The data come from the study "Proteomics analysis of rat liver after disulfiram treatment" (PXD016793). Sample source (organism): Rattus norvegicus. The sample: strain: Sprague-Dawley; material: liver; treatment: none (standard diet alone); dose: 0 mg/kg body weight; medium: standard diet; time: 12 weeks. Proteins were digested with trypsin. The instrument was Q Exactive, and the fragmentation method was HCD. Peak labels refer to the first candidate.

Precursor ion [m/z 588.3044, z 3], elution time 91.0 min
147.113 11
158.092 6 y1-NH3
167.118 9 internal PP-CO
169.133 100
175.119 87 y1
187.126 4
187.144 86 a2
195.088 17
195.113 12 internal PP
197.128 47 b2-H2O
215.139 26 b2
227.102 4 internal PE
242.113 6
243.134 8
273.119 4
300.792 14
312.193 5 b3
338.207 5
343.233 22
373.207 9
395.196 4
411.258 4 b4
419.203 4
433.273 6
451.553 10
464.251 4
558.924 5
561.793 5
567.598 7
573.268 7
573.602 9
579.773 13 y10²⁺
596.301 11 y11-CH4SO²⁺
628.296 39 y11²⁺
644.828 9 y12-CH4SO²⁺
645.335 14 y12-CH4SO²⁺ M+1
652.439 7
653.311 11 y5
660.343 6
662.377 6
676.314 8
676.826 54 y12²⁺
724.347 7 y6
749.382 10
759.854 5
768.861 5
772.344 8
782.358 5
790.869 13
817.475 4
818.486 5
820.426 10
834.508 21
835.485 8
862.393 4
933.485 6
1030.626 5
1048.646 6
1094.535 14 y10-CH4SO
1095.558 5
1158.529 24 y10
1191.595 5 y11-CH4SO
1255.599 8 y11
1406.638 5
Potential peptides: {"TLPVPPPEAHASM(ox)MLR": 0.65, "TLPVPPPEAHASMM(ox)LR": 0.30}
Same sequence; the site is what is uncertain.
Protein: Glutathione S-transferase theta-2 (Gstt2, P30713)
Measured neutral mass: 1761.891 Da